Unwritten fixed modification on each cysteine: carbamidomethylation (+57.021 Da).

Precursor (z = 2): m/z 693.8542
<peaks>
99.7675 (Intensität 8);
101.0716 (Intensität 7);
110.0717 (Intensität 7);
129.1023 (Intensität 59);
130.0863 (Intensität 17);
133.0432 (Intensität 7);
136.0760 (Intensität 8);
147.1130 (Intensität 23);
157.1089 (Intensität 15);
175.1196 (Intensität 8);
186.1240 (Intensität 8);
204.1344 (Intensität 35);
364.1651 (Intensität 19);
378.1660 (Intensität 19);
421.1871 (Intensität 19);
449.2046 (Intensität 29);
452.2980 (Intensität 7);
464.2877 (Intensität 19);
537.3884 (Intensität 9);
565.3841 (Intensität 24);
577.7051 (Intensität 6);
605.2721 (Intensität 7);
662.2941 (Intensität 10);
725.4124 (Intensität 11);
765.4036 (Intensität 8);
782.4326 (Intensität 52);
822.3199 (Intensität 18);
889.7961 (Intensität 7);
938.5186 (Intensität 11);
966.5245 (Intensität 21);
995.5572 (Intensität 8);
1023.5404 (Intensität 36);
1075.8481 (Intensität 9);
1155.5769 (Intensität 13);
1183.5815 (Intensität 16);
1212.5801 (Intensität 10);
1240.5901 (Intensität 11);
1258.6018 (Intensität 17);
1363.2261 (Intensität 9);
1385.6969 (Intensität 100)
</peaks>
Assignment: RPVVICGPSGCGK [99%]
Modified residues: only the fixed ones | Molecular formula: C57H99N19O17S2 | Monoisotopic mass: 1385.6908 Da | Bond coverage: 8 of 12 | Species: Schistosoma mansoni
Identified fragments:
<peaks>
99.7675 (Intensität 8) = unknown;
101.0716 (Intensität 7) = unknown;
110.0717 (Intensität 7) = unknown;
129.1023 (Intensität 59) = y1-H2O;
130.0863 (Intensität 17) = y1-NH3;
133.0432 (Intensität 7) = C(cam) immonium;
136.0760 (Intensität 8) = unknown;
147.1130 (Intensität 23) = y1;
157.1089 (Intensität 15) = unknown;
175.1196 (Intensität 8) = unknown;
186.1240 (Intensität 8) = y2-H2O;
204.1344 (Intensität 35) = y2;
364.1651 (Intensität 19) = y3;
378.1660 (Intensität 19) = unknown;
421.1871 (Intensität 19) = y4;
449.2046 (Intensität 29) = unknown;
452.2980 (Intensität 7) = b4;
464.2877 (Intensität 19) = unknown;
537.3884 (Intensität 9) = a5;
565.3841 (Intensität 24) = b5;
577.7051 (Intensität 6) = unknown;
605.2721 (Intensität 7) = y6;
662.2941 (Intensität 10) = y7;
725.4124 (Intensität 11) = b6;
765.4036 (Intensität 8) = b7-NH3;
782.4326 (Intensität 52) = b7;
822.3199 (Intensität 18) = y8;
889.7961 (Intensität 7) = unknown;
938.5186 (Intensität 11) = a9;
966.5245 (Intensität 21) = b9;
995.5572 (Intensität 8) = unknown;
1023.5404 (Intensität 36) = b10;
1075.8481 (Intensität 9) = unknown;
1155.5769 (Intensität 13) = a11;
1183.5815 (Intensität 16) = b11;
1212.5801 (Intensität 10) = y12-H2O;
1240.5901 (Intensität 11) = b12;
1258.6018 (Intensität 17) = unknown;
1363.2261 (Intensität 9) = unknown;
1385.6969 (Intensität 100) = unknown
</peaks>

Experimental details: The sample originates from Schistosoma mansoni. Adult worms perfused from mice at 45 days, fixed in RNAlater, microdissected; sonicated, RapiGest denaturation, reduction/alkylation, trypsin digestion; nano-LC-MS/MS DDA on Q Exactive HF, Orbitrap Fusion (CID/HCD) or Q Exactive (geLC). Sample details: material: esophageal fragment; time: adult, 45 days after mouse infection. Peptides were produced with trypsin as the protease.